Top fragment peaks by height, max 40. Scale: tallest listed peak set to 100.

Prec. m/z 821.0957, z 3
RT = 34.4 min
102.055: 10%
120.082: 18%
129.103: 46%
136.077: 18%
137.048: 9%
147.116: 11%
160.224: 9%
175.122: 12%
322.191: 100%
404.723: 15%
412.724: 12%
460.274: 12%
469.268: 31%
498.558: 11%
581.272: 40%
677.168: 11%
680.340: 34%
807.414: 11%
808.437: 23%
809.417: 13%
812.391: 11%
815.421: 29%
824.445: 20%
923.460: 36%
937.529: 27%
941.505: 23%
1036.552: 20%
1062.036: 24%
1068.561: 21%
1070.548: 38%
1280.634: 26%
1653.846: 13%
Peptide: QAGTRNPVIMLDEIDKVGSDFR
P(correct): 0.99
Modifications: none
Formula: C105H173N31O35S
Monoisotopic mass: 2460.2431 Da
Share of listed intensity explained: 76%
Bonds covered: 11 of 21
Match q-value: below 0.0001
Protein match: Lon protease (lon, A0A4P6HPL7)
Position in protein: 442-463
Precursor neutral mass: 2460.265 Da
Matched peaks:
102.055: 10% <Imm-E>
120.082: 18% <Imm-F>
129.103: 46% <?>
136.077: 18% <?>
137.048: 9% <?>
147.116: 11% <?>
160.224: 9% <?>
175.122: 12% <y1>
322.191: 100% <y2>
404.723: 15% <y7++>
412.724: 12% <b8++>
460.274: 12% <?>
469.268: 31% <b9++>
498.558: 11% <?>
581.272: 40% <y5>
677.168: 11% <?>
680.340: 34% <y6>
807.414: 11% <b8-NH3>
808.437: 23% <y7>
809.417: 13% <?>
812.391: 11% <?>
815.421: 29% <p-NH3+++>
824.445: 20% <b8>
923.460: 36% <y8>
937.529: 27% <b9>
941.505: 23% <?>
1036.552: 20% <y9>
1062.036: 24% <b20-NH3++>
1068.561: 21% <b10>
1070.548: 38% <b20++>
1280.634: 26% <y11>
1653.846: 13% <b15>

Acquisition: Sample details: material: cells; genotype: wild type; treatment: electron donor: ethanol; dose: 20 mM; medium: sulfate basal medium with cobalt and vitamin B12; time: mid-exponential phase. The digestion used trypsin. Acquisition: HCD on Orbitrap Exploris 480.